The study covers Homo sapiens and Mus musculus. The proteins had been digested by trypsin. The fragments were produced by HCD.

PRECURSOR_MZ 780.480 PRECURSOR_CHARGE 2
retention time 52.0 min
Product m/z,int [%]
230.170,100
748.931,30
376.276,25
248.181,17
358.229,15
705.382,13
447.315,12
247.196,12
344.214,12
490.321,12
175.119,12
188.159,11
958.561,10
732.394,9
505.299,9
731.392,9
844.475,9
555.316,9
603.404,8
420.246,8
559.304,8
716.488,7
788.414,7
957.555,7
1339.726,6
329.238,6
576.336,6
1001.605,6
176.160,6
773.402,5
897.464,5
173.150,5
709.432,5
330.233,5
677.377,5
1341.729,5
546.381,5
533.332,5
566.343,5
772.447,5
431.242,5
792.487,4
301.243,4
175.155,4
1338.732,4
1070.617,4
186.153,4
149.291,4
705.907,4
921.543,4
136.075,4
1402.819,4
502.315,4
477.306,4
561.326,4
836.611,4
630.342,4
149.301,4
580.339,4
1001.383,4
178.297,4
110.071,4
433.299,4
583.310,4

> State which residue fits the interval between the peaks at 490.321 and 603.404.
Gap of 113.083 observed, consistent with residue mass 113.084 for leucine or isoleucine (L/I).

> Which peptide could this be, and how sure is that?
(tmt)-NSQATIIIGGK(tmt) (0.99)

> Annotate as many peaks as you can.
y1 376.28
y2 433.30
y3 490.32
y4 603.40
y5 716.49
b1 344.21
b2 431.24
b3 559.30
b4 630.34
b5 731.39
b6 844.48
b7 957.56
tag ion 230.17

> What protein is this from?
Neurexin-1 (NRXN1, Q9ULB1, Homo sapiens), residues 1247 to 1257 (shared; other genes: 1).